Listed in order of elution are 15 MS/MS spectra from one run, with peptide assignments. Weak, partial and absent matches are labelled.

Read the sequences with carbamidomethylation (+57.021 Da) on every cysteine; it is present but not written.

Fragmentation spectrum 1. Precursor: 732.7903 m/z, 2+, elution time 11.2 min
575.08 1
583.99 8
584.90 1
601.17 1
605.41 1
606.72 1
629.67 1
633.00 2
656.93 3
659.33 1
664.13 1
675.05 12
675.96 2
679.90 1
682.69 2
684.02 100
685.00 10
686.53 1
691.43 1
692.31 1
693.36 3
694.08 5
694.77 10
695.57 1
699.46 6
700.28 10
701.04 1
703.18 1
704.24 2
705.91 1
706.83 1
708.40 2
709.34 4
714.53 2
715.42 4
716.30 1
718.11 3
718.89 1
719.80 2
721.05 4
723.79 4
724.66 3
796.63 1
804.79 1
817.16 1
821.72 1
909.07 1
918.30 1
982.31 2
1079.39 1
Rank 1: SLS(+79.97)DSESDDSKSK, probability 0.45; else SLSDSESDDS(+79.97)KSK, probability 0.15; else SLSDSESDDSKS(+79.97)K, probability 0.10; else SLSDSES(+79.97)DDSKSK, probability 0.05
Neutral mass: 1463.566 Da
Marked peaks (first sequence):
* 684.02 = p-98(2+)
* 583.99 = y11-98(2+)
* 699.46 = b6
* 723.79 = p-18(2+)
* 982.31 = y9

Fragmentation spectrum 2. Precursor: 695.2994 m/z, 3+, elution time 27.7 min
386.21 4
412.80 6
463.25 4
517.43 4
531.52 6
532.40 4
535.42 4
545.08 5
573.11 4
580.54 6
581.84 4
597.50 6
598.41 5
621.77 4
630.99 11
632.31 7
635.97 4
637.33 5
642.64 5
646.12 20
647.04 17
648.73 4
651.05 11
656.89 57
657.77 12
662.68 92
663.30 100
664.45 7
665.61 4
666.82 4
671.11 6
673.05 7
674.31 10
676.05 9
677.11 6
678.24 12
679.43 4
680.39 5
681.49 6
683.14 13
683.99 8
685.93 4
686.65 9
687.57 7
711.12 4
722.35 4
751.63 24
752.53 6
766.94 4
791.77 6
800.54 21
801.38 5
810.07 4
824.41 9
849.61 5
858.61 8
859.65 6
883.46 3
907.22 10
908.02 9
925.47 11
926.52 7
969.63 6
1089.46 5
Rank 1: not identified
Neutral mass: 2082.876 Da

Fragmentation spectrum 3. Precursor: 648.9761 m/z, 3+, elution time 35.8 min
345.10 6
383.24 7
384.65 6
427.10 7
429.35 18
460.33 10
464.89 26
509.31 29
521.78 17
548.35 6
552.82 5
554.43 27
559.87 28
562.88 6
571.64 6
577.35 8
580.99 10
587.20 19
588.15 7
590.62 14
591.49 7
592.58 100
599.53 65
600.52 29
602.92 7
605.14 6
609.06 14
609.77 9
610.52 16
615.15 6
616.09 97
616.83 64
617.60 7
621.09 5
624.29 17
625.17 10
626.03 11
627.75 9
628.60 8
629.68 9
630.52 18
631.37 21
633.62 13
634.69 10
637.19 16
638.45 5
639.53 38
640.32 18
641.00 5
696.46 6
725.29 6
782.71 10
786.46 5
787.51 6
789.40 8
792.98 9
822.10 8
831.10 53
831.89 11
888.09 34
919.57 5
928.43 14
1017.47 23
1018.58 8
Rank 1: RAVNPTM(+15.99)AAPGS(+79.97)PSLSHR, probability 0.95
Protein match: Tensin-1 (Tns1, E9Q0S6)
Neutral mass: 1943.906 Da
Order not fixed by the main ion series: R1-T6, P10-S12, S14-R18
Marked peaks:
* 616.09 = p-98(3+)
* 599.53 = y5
* 639.53 = b6
* 600.52 = y5 M+1
* 509.31 = y9(2+)
* 464.89 = b9(2+)
* 1017.47 = y9
* 429.35 = b8(2+)
* 928.43 = b9
* 460.33 = y9-98(2+)
* 1018.58 = y9 M+1
* 383.24 = y7-98(2+)
* 725.29 = b15-98(2+)
* 696.46 = y6
* 605.14 = y12-98(2+)
* 919.57 = y9-98
* 786.46 = b7

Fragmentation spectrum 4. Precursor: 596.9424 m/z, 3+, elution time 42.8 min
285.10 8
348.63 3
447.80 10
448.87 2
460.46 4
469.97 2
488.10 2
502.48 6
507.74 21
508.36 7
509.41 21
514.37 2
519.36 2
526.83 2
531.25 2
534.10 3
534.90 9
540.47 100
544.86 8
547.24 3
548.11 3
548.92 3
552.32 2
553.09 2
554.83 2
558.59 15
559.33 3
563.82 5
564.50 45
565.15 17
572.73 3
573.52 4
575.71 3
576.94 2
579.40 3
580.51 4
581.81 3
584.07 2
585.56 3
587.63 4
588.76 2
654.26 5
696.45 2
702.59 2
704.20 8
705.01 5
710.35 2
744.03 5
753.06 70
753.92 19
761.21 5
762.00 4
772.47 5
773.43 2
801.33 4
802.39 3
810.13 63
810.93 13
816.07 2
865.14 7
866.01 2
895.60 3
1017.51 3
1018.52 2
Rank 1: AVNPTM(+15.99)AAPGS(+79.97)PSLSHR, probability 0.98
Protein match: Tensin-1 (Tns1, E9Q0S6)
Neutral mass: 1787.805 Da
Order not fixed by the main ion series: A1-V2, P4-M6, P9-S11, P12-R17
Marked peaks:
* 540.47 = y15(3+)
* 753.06 = y14(2+)
* 810.13 = y15(2+)
* 564.50 = p-98(3+)
* 507.74 = y15-98(3+)
* 509.41 = y9(2+)
* 544.86 = y10(2+)
* 285.10 = b3
* 772.47 = b8
* 580.51 = y11(2+)
* 1017.51 = y9
* 531.25 = y11-98(2+)
* 696.45 = y6
* 1018.52 = y9 M+1
* 773.43 = b8 M+1

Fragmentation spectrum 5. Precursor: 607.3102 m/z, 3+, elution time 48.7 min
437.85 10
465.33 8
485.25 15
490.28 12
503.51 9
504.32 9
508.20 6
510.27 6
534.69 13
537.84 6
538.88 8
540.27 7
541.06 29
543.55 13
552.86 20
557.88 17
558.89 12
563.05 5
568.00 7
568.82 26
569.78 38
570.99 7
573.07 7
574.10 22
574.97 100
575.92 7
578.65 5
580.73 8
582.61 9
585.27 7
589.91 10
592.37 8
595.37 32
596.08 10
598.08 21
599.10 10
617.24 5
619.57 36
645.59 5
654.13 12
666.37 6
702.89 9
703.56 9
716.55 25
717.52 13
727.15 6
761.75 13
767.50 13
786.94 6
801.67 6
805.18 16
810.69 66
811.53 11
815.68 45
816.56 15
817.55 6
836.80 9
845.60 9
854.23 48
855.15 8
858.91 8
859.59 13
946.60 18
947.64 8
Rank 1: ISSKS(+79.97)PGHMVILNQTK, probability 0.95
Protein match: SAFB-like transcription modulator (Sltm, Q8CH25)
Neutral mass: 1818.909 Da
Order not fixed by the main ion series: S3-K4, P6-H8, N13-Q14, T15-K16
Marked peaks:
* 574.97 = p-98(3+)
* 810.69 = y14(2+)
* 854.23 = y15(2+)
* 815.68 = y7
* 569.78 = y15(3+)
* 619.57 = y11(2+)
* 716.55 = y6
* 552.86 = b10(2+)
* 946.60 = y8
* 805.18 = y15-98(2+)
* 816.56 = y7 M+1
* 717.52 = y6 M+1
* 761.75 = y14-98(2+)
* 654.13 = y12-98(2+)
* 490.28 = y4
* 437.85 = b8(2+)
* 503.51 = b9(2+)
* 702.89 = y12(2+)
* 947.64 = y8 M+1
* 786.94 = b14(2+)
* 617.24 = b12-98(2+)

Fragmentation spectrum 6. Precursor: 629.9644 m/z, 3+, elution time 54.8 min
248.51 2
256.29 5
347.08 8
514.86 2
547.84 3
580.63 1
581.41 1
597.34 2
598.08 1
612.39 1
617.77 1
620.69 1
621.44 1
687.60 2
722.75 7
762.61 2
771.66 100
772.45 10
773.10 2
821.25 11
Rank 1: SCVPAPRPSAPDLS(+79.97)PTR, probability 0.75; else SCVPAPRPS(+79.97)APDLSPTR, probability 0.10
Neutral mass: 1886.871 Da
Marked peaks (first sequence):
* 771.66 = y14(2+)
* 821.25 = y15(2+)
* 347.08 = b3
* 547.84 = y15(3+)
* 597.34 = p-98(3+)
* 762.61 = y14-18(2+)

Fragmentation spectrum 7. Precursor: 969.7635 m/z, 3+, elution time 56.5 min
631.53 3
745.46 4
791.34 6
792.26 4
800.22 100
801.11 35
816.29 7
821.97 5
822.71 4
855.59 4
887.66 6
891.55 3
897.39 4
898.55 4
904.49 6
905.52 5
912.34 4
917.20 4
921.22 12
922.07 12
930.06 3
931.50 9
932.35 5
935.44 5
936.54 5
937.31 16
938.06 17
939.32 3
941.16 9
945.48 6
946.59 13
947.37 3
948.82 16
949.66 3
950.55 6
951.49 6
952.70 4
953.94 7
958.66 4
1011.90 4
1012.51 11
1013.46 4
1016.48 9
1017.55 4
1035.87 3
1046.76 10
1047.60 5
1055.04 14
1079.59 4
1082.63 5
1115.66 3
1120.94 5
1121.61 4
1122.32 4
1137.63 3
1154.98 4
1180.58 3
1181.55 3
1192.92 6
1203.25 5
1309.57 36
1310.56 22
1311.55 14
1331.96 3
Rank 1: RSS(+79.97)LM(+15.99)EPDPAEPPSTTVEAANGAEQAR, probability 0.40; else RS(+79.97)SLM(+15.99)EPDPAEPPSTTVEAANGAEQAR, probability 0.40; else RSSLM(+15.99)EPDPAEPPS(+79.97)TTVEAANGAEQAR, probability 0.10; else RSSLM(+15.99)EPDPAEPPSTT(+79.97)VEAANGAEQAR, probability 0.05
Protein match: Smoothelin (Smtn, A0AAQ4VMU7)
Neutral mass: 2906.269 Da
Marked peaks (first sequence):
* 800.22 = y16(2+) or b6
* 1309.57 = b11
* 1310.56 = b11 M+1
* 937.31 = p-98(3+)
* 948.82 = y19(2+)
* 946.59 = b17(2+)
* 1012.51 = b8
* 1046.76 = b19(2+)
* 1016.48 = y10
* 816.29 = y8
* 1013.46 = b8 M+1
* 1017.55 = y10 M+1
* 745.46 = y7
* 1115.66 = y11
* 1180.58 = b10

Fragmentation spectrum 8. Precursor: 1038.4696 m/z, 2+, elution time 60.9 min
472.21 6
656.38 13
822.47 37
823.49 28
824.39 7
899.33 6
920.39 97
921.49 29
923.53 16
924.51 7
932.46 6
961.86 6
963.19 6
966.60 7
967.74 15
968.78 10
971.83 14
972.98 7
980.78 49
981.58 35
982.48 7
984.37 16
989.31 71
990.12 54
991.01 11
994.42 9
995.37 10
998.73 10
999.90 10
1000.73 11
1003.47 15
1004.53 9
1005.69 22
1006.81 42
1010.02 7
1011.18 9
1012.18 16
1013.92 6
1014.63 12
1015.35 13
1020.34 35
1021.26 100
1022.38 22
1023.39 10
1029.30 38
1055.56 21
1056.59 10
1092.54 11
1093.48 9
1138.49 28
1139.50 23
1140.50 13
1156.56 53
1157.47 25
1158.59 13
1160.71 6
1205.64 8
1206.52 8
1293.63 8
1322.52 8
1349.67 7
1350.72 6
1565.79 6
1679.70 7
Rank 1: DPALDTNGSLATPS(+79.97)PSPEAR, probability 0.85; else DPALDTNGSLATPSPS(+79.97)PEAR, probability 0.10
Protein match: LIM domain-binding protein 3 (Ldb3, Q9JKS4)
Neutral mass: 2074.925 Da
Order not fixed by the main ion series: P2-L4, D5-N7, G8-S9, P13-S14, P15-S16, P17-R20
Marked peaks (first sequence):
* 1021.26 = y9
* 920.39 = y8
* 989.31 = p-98(2+)
* 1156.56 = b12
* 980.78 = y19(2+)
* 1029.30 = p-18(2+)
* 822.47 = y8-98
* 921.49 = y8 M+1
* 1138.49 = b12-18
* 1157.47 = b12 M+1
* 1022.38 = y9 M+1
* 1055.56 = b11
* 984.37 = b10
* 923.53 = y9-98
* 1003.47 = y9-18
* 656.38 = y6
* 1092.54 = y10
* 1056.59 = b11 M+1
* 994.42 = y10-98
* 1093.48 = y10 M+1
* 1004.53 = y9-18 M+1
* 1322.52 = b14-98
* 1205.64 = y11
* 1349.67 = y13
* 924.51 = y9-98 M+1
* 966.60 = b10-18
* 1679.70 = y16
* 472.21 = y4
* 1350.72 = y13 M+1

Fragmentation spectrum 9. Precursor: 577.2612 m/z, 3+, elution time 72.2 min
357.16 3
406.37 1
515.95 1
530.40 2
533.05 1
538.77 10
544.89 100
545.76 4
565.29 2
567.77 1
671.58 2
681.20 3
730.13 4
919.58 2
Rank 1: RDS(+79.97)RTDTFSYVFR, probability 0.65; else RDSRT(+79.97)DTFSYVFR, probability 0.20
Protein match: Obscurin (Obscn, A2AAJ9)
Neutral mass: 1728.762 Da
Marked peaks (first sequence):
* 544.89 = p-98(3+)
* 681.20 = y11-98(2+)
* 357.16 = b6-98(2+)

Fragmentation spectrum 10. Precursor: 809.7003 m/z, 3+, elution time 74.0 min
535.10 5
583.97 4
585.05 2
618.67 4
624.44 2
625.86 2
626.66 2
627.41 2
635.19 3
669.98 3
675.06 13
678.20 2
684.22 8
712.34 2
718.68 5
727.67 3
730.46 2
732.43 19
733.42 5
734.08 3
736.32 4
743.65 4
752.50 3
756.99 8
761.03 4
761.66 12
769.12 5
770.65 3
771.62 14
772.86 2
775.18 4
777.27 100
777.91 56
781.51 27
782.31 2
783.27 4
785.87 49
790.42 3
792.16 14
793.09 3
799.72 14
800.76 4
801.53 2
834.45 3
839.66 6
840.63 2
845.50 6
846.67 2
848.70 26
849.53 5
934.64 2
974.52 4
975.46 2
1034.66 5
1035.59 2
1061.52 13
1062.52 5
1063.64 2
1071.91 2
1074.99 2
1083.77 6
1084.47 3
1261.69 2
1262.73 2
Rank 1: RMS(+79.97)REPTLDSISELPEEDSR, probability 0.50; else RMSREPT(+79.97)LDSISELPEEDSR, probability 0.25; else RMSREPTLDS(+79.97)ISELPEEDSR, probability 0.10
Protein match: Obscurin (Obscn, A2AAJ9)
Neutral mass: 2426.079 Da
Marked peaks (first sequence):
* 777.27 = p-98(3+)
* 848.70 = b14(2+)
* 732.43 = y6
* 799.72 = b14-98(2+)
* 792.16 = b13(2+)
* 1061.52 = y9
* 675.06 = b11-18(2+)
* 845.50 = y7
* 1083.77 = b18(2+)
* 1062.52 = y9 M+1
* 733.42 = y6 M+1
* 974.52 = y8
* 975.46 = y8 M+1
* 846.67 = y7 M+1
* 1261.69 = y11
* 1262.73 = y11 M+1

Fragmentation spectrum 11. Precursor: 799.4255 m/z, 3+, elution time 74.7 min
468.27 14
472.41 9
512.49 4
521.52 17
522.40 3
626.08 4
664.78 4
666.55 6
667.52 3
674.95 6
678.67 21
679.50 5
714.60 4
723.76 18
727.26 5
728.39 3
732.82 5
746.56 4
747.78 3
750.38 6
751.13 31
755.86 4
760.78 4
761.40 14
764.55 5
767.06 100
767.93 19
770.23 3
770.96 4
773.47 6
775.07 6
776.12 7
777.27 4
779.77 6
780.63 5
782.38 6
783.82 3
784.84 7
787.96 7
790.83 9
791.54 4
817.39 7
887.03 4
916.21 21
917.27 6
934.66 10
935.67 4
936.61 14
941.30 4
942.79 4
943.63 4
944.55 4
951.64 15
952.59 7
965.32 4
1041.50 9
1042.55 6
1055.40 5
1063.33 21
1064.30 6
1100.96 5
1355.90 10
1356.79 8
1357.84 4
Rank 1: SSILQHERPPPLPPTPT(+79.97)PVPR, probability 0.65; else SSILQHERPPPLPPT(+79.97)PTPVPR, probability 0.30
Neutral mass: 2395.255 Da
Marked peaks (first sequence):
* 767.06 = p-98(3+)
* 678.67 = b12(2+)
* 1063.33 = b19(2+)
* 916.21 = b17-98(2+)
* 723.76 = y13(2+)
* 521.52 = y9(2+)
* 951.64 = b8
* 468.27 = y4
* 934.66 = y16(2+) or b8-17
* 1355.90 = b12
* 1041.50 = y9
* 472.41 = y9-98(2+)
* 1356.79 = b12 M+1
* 952.59 = b8 M+1
* 1042.55 = y9 M+1
* 727.26 = b13(2+)
* 1055.40 = y18(2+)
* 626.08 = y12-98(2+)
* 746.56 = y6

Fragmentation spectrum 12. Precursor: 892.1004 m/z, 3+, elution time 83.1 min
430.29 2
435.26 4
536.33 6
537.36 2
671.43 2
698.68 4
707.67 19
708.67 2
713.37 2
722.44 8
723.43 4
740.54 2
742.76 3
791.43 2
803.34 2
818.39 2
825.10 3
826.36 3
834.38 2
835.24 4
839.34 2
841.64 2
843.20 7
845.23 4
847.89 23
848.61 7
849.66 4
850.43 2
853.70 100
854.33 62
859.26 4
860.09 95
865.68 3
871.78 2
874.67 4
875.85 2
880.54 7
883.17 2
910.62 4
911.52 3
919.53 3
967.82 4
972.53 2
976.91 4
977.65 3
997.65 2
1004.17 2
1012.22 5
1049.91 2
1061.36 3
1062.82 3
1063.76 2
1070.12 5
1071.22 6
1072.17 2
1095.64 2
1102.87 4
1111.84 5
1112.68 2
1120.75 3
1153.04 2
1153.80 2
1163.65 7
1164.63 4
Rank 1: ATSRPINLGPSS(+79.97)PNTEIHWTPYR, probability 0.70; else ATSRPINLGPS(+79.97)SPNTEIHWTPYR, probability 0.20
Protein match: Vinexin (Sorbs3, Q9R1Z8)
Neutral mass: 2673.279 Da
Marked peaks (first sequence):
* 853.70 = b8
* 707.67 = y11(2+)
* 1163.65 = b12-98
* 536.33 = y4
* 1070.12 = b19(2+)
* 435.26 = y3
* 1164.63 = b12-98 M+1
* 910.62 = b9
* 537.36 = y4 M+1
* 972.53 = y7

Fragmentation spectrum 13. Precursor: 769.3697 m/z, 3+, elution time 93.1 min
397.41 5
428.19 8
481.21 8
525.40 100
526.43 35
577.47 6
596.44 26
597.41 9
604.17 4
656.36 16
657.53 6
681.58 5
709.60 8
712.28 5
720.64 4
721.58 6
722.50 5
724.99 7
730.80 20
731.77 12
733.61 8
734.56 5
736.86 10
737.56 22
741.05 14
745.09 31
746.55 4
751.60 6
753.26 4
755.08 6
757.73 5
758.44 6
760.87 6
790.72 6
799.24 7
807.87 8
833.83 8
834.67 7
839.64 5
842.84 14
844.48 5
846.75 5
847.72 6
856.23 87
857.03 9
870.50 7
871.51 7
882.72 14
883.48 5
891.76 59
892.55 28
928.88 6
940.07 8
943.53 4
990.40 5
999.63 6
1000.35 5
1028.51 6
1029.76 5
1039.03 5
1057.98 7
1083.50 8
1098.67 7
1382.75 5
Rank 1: AASPPS(+79.97)YTLDLGESQLAPPPSK, probability 0.40; else AASPPSYTLDLGES(+79.97)QLAPPPSK, probability 0.20; else AASPPSYT(+79.97)LDLGESQLAPPPSK, probability 0.20; else AAS(+79.97)PPSYTLDLGESQLAPPPSK, probability 0.15
Protein match: Striatin-interacting proteins 2 (Strip2, Q8C9H6)
Neutral mass: 2305.087 Da
Marked peaks (first sequence):
* 525.40 = y5
* 856.23 = b16(2+)
* 891.76 = b17(2+)
* 526.43 = y5 M+1
* 596.44 = y6
* 656.36 = b7-98
* 842.84 = b17-98(2+)
* 882.72 = b17-18(2+)
* 736.86 = p-98(3+)
* 597.41 = y6 M+1
* 428.19 = y4 or b8(2+)
* 709.60 = y7
* 1083.50 = b10
* 1098.67 = b11-98
* 870.50 = b9-98
* 657.53 = b7-98 M+1
* 1039.03 = y19(2+)
* 1382.75 = b13

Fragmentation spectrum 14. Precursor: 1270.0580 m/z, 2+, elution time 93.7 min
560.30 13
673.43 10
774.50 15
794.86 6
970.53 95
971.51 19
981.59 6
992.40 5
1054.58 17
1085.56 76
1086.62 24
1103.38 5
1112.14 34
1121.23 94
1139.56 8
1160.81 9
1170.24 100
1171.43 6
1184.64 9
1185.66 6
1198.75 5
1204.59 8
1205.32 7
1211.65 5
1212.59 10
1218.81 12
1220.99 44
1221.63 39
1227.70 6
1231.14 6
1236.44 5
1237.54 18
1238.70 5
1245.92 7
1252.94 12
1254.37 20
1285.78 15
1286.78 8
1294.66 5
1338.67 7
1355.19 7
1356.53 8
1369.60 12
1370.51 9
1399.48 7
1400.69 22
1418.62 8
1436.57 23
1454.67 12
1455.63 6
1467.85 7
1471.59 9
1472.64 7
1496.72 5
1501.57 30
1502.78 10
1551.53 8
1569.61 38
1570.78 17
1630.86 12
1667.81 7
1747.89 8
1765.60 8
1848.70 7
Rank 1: SLPEES(+79.97)GEETDTVDPVTLYSYK, probability 0.98
Protein match: Inter-alpha-trypsin inhibitor heavy chain H2 (Itih2, Q61703)
Neutral mass: 2538.101 Da
Order not fixed by the main ion series: S1-L2, P3-E5, S6-E8, P15-V16, Y19-K22
Marked peaks:
* 1170.24 = y20(2+)
* 970.53 = y8
* 1121.23 = y20-98(2+) or b10-18
* 1085.56 = y9
* 1220.99 = p-98(2+)
* 1569.61 = b14
* 1501.57 = y13
* 1086.62 = y9 M+1
* 1436.57 = b13-18
* 1400.69 = y12
* 1254.37 = b11
* 971.51 = y8 M+1
* 1570.78 = b14 M+1
* 774.50 = y6
* 1285.78 = y11
* 560.30 = y4
* 1630.86 = y14
* 1454.67 = b13
* 673.43 = y5
* 1471.59 = b14-98
* 1184.64 = y10
* 1747.89 = b16-18
* 1286.78 = y11 M+1
* 1765.60 = b16
* 1551.53 = b14-18
* 1139.56 = b10
* 1356.53 = b13-98
* 1667.81 = b16-98
* 1848.70 = b17-18
* 1472.64 = b14-98 M+1
* 1185.66 = y10 M+1
* 1455.63 = b13 M+1
* 1236.44 = b11-18
* 992.40 = y17(2+)

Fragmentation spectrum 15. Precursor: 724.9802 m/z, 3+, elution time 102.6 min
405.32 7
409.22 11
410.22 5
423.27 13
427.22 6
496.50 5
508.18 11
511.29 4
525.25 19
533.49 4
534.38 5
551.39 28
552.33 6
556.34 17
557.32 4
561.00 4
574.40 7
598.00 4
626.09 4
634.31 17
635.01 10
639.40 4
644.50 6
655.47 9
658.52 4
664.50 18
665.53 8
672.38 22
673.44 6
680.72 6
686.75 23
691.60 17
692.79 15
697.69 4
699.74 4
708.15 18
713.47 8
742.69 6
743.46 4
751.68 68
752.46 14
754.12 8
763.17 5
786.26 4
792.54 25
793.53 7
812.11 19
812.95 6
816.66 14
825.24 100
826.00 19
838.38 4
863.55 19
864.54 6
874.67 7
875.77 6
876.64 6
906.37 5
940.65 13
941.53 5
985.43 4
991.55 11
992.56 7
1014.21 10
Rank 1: GSS(+79.97)NVFSM(+15.99)FEQAQIQEFK, probability 0.50; else GS(+79.97)SNVFSM(+15.99)FEQAQIQEFK, probability 0.45
Protein match: Myosin regulatory light chain 2, atrial isoform (Myl7, Q9QVP4)
Neutral mass: 2171.919 Da
Marked peaks (first sequence):
* 825.24 = y13(2+)
* 751.68 = y12(2+)
* 551.39 = y4
* 792.54 = y6
* 672.38 = b6
* 863.55 = y7
* 812.11 = b14(2+)
* 525.25 = b5
* 664.50 = y5
* 708.15 = y11(2+)
* 634.31 = y10(2+)
* 691.60 = b12(2+)
* 940.65 = b16(2+)
* 423.27 = y3
* 409.22 = b4-17
* 991.55 = y8
* 1014.21 = b17(2+)
* 665.53 = y5 M+1
* 405.32 = y3-18
* 574.40 = b6-98
* 874.67 = y14(2+)
* 793.53 = y6 M+1
* 992.56 = y8 M+1
* 552.33 = y4 M+1
* 427.22 = b5-98
* 864.54 = y7 M+1
* 673.44 = b6 M+1
* 906.37 = b8
* 534.38 = y4-17
* 561.00 = y9(2+)

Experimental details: Material from Mus musculus was analysed. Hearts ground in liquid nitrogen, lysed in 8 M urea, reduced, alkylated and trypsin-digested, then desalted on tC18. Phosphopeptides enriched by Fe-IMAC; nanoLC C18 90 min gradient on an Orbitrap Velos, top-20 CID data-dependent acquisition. Sample details: material: heart; extract: phosphopeptide enrichment (Fe-IMAC); method: LTQ Orbitrap Velos, CID ion trap MS/MS. Proteins were subjected to digestion with trypsin. The peptide ions were fragmented by CID. Fragment masses are of low resolution, good to about 0.5 m/z.